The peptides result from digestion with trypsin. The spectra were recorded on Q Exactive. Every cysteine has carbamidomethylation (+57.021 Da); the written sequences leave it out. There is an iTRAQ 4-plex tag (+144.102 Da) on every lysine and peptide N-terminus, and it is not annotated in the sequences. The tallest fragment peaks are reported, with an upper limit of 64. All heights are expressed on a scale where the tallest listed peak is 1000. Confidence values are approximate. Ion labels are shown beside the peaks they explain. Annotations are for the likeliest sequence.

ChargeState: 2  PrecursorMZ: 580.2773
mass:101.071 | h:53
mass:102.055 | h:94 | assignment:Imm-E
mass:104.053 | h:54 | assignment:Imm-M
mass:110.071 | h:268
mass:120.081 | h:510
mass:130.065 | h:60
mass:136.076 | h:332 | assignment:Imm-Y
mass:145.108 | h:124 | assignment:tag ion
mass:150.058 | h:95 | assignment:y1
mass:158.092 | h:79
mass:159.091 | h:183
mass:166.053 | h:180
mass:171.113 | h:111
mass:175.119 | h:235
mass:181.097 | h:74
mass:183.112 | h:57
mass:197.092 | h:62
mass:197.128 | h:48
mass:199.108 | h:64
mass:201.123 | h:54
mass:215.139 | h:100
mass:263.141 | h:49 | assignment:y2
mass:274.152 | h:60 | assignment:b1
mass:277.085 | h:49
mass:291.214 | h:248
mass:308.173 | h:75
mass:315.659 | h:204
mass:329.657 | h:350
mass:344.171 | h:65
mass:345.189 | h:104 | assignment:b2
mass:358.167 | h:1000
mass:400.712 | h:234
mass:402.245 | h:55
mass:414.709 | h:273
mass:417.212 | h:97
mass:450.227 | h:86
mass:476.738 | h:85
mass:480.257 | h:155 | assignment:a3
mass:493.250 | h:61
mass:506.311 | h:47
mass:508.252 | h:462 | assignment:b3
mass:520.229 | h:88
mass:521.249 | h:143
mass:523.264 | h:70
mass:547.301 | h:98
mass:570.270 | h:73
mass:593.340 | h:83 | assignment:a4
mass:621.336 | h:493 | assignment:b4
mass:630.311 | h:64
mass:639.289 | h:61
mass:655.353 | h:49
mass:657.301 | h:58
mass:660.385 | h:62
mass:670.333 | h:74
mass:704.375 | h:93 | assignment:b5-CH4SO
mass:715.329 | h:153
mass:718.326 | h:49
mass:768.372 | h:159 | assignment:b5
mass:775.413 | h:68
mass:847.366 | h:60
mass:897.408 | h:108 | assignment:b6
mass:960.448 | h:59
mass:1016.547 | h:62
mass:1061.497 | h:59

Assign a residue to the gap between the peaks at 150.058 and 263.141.
The interval measures 113.083 and matches leucine or isoleucine (L/I), residue mass 113.084.

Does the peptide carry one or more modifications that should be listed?
Yes. Modification list: oxidation on M5.

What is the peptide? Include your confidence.
EAYLM[Oxidation]ELM
Chance of being right: 99%

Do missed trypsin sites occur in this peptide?
No site was missed.